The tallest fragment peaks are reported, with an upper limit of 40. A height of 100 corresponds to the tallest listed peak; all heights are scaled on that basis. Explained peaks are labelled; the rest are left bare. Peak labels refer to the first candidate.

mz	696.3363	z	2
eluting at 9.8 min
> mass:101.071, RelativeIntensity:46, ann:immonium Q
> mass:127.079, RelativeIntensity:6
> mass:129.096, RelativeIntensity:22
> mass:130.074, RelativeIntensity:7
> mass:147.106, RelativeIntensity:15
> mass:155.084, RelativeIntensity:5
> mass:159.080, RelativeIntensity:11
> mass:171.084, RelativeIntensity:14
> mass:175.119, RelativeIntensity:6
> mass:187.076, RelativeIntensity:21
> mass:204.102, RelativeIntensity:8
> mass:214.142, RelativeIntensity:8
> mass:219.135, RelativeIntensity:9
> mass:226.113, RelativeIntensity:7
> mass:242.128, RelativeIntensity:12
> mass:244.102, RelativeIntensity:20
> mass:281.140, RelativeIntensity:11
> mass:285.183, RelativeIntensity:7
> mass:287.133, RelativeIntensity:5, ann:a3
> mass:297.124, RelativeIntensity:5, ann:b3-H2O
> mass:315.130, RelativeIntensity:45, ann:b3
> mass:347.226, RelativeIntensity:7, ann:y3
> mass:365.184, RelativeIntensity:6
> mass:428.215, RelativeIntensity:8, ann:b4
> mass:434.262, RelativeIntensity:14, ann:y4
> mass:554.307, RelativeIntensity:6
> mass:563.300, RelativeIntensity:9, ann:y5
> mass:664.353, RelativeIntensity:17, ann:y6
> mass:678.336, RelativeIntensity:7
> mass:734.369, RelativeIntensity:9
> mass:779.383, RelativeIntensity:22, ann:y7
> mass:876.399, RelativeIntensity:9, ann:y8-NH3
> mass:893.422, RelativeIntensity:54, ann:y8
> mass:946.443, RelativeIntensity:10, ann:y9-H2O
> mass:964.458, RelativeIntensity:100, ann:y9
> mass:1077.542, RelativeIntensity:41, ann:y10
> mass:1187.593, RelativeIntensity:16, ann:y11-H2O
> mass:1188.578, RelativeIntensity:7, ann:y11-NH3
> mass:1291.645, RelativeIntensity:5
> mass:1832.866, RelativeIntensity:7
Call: ADQLANDTESSLK, probability 99%
Mods: none; Elemental formula: C56H94N16O25; Theoretical neutral mass: 1390.6576 Da; Mass error: +0.3 ppm; Cleavages seen: 8 of 12; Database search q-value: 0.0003; Order not fixed by the main ion series: A1-Q3, S11-K13

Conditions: For digestion, trypsin was used.